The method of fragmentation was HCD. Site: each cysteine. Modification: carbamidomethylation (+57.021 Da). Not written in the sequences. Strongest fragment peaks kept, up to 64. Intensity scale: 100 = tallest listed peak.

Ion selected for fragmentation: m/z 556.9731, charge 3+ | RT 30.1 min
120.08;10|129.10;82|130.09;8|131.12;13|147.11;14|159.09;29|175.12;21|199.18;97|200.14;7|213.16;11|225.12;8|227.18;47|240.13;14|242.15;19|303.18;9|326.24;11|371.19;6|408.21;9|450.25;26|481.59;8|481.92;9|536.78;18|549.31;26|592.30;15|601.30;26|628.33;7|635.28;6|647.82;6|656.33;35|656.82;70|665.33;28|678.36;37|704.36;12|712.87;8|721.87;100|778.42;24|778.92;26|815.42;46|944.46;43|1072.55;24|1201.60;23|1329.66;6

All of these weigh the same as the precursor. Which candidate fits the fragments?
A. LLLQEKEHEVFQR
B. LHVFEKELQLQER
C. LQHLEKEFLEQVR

Result: A, LLLQEKEHEVFQR. Totals of matched b and y ions: 17 for A, 2 for B and 3 for C.

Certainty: very strong
Fragment assignments: imm. F = 120.08, y(1) = 175.12, a(2) = 199.18, b(2) = 227.18, internal LQ = 242.15, y(2) = 303.18, internal LQE = 371.19, y(6)++ = 408.21, y(3) = 450.25, y(11)+++ = 481.59, y(11)+++ iso1 = 481.92, y(8)++ = 536.78, y(4) = 549.31, y(9)-H2O++ = 592.30, y(9)++ = 601.30, y(10)-H2O++ = 656.33, y(10)-NH3++ = 656.82, y(10)++ = 665.33, y(5) = 678.36, y(11)-H2O++ = 712.87, y(11)++ = 721.87, y(12)++ = 778.42, y(12)++ iso1 = 778.92, y(6) = 815.42, y(7) = 944.46, y(8) = 1072.55, y(9) = 1201.60, y(10) = 1329.66